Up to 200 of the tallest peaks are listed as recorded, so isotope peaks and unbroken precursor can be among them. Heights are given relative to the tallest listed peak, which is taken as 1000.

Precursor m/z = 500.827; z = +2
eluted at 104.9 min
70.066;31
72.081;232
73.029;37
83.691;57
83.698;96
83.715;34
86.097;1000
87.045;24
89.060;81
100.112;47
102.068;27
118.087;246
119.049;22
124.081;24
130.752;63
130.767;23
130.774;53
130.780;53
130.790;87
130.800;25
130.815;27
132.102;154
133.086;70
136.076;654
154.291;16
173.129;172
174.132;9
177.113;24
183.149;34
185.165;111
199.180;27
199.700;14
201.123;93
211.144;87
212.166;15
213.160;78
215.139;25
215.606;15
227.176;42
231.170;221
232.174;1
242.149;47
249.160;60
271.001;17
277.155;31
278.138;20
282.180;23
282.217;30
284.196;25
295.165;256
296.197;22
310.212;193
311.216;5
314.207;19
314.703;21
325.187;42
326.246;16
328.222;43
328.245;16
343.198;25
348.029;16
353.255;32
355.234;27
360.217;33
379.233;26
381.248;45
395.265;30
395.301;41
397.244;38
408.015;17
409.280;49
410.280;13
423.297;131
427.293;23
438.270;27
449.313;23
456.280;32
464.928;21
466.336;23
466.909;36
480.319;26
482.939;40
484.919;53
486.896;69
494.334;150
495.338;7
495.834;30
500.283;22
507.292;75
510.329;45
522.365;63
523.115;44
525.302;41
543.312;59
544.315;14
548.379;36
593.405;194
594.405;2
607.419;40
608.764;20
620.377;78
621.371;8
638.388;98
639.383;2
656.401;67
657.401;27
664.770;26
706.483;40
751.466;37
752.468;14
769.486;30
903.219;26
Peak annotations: y1 +L = 132.10 | y2 +Y = 295.17 | b2 +VL = 213.16 | b3 +A = 284.20 | b4 +P = 381.25 | b5 +L = 494.33 | b6 +V = 593.41 | b7 +I = 706.48 | y2-H2O = 277.16 | a2 = 185.17 | a4 = 353.26 | a5 = 466.34 | PL-CO internal = 183.15 | PL internal = 211.14 | LAP internal = 282.18 | PLV internal = 310.21 | LVI internal = 326.25 | LAPL internal = 395.27 | PLVI internal = 423.30 | imm. P = 70.07 | imm. V = 72.08 | imm. L/I = 86.10 | imm. Y = 136.08 | PLV internal iso1 = 311.22 | b5 iso1 = 495.34 | b6 iso1 = 594.41
Sequence: VLAPLVIYL (0.99)
Modified residues: none; Chemical formula: C51H85N9O11; Backbone bonds with an ion: 7 of 8; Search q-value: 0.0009; Protein match: Frizzled-8 (FZD8, Q9H461); Position in protein: 485-493; Taxon: Homo sapiens; Measured neutral mass: 999.639 Da; Stretches of unproven order: V1-L2

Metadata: Sampled organism(s): Homo sapiens. The sample: material: lung tumor tissue; clinical group: non-small cell lung carcinoma; extract: MHC class I immunoprecipitation (W6/32), eluted peptides. A protease was not used on the sample before the peptides were measured. Source instrument: orbitrap.